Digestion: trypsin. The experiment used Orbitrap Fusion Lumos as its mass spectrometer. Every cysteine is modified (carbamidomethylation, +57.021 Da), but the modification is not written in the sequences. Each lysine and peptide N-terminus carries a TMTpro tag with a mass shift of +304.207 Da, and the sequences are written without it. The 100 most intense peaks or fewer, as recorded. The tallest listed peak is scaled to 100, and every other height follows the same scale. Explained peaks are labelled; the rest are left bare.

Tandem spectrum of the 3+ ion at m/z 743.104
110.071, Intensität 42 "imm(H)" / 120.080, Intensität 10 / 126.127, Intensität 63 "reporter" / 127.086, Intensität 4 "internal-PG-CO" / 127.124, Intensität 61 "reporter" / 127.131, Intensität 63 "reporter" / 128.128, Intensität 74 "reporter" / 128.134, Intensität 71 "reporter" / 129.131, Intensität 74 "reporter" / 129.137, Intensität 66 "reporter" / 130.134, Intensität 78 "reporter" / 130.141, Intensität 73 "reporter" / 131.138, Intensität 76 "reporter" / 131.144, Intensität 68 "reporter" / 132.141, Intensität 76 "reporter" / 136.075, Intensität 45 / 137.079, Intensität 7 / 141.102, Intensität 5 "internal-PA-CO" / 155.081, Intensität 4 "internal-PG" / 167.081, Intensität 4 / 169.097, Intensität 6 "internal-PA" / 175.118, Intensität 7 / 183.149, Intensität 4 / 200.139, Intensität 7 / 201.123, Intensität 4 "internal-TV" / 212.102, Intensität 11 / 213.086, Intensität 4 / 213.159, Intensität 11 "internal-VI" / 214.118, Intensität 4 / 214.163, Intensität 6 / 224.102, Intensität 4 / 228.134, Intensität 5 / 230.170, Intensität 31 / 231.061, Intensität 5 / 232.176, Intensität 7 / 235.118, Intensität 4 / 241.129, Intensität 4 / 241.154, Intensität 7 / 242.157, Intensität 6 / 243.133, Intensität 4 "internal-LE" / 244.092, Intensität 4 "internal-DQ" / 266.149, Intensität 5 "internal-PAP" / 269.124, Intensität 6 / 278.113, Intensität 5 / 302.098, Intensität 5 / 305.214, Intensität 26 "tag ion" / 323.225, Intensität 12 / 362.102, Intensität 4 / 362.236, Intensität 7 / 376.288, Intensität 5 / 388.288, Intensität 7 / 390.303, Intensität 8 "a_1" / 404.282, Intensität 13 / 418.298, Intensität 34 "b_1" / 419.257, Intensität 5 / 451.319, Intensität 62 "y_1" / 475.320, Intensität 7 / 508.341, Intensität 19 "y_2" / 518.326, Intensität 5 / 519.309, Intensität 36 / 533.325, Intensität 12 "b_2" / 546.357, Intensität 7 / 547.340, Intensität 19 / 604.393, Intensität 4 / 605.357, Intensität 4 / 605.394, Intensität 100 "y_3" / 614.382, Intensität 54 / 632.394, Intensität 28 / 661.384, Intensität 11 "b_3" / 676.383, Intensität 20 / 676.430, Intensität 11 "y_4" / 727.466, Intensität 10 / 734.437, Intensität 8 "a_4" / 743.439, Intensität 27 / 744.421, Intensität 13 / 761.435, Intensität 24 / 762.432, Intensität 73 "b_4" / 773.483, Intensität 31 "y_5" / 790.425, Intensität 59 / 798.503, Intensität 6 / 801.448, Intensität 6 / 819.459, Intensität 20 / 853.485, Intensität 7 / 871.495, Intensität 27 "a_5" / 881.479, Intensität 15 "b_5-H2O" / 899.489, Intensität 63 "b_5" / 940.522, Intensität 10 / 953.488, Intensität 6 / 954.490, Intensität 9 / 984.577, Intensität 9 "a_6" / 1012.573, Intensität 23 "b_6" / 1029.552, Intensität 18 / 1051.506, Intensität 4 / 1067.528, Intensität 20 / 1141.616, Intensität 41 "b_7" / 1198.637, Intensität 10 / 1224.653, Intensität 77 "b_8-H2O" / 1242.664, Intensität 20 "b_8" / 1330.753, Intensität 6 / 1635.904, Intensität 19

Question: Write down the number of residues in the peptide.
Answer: Peptide length = 15 residues.

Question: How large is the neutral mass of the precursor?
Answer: 2226.290 Da, the result of (m/z minus 1.00728) times 3.

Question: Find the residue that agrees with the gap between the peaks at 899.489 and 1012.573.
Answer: The residue matching the gap of 113.084 is leucine or isoleucine (L/I), residue mass 113.084.

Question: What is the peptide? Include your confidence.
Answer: LDQTHLETVIPAPGK
Assignment confidence: 0.99

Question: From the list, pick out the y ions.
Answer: y1, y2, y3, y4 and y5.

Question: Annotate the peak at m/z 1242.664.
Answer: The peak at m/z 1242.664 comes from b_8, that is, the first 8 residues (LDQTHLET), charge 1+.